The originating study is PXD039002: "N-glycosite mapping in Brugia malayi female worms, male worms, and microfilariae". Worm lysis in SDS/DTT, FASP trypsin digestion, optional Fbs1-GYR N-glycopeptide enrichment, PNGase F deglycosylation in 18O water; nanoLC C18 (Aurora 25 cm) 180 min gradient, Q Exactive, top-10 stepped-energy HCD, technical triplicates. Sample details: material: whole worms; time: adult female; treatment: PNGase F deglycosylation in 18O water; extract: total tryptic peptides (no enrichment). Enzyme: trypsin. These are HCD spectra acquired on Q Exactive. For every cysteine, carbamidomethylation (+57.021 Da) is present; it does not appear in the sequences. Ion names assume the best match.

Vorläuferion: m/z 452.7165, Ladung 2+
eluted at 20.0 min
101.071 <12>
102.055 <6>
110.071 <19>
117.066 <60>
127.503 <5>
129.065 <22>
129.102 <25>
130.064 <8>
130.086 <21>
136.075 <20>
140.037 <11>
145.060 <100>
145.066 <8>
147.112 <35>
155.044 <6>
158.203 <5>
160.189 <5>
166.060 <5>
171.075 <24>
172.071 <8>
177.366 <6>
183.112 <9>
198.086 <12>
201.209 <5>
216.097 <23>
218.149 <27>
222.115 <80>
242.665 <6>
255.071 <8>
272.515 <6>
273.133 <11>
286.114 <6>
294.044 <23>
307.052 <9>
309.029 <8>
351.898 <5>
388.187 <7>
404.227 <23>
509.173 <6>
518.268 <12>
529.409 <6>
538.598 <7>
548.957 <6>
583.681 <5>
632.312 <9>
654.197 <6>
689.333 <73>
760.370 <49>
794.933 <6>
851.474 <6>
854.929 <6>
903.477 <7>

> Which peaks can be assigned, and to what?
- 145.060: b2+
- 689.333: y6+
- 117.066: a2+
- 760.370: y7+
- 147.112: y1+
- 218.149: y2+
- 129.102: y1-H2O+
- 216.097: b3+
- 404.227: y3+
- 129.065: GA internal
- 130.086: y1-NH3+
- 518.268: y4+
- 101.071: GA-CO internal
- 198.086: b3-H2O+
- 632.312: y5+
- 172.071: GN internal
- 286.114: GNN internal

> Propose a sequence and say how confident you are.
SGAGNNWAK (prob. 99%)

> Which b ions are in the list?
b2 and b3.

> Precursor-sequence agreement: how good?
The calculated m/z equals 452.7172; accordingly, the error equals -1.6 ppm.

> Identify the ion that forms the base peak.
Peak m/z 145.060 -> b2+: the first 2 residues (SG), charge 1+.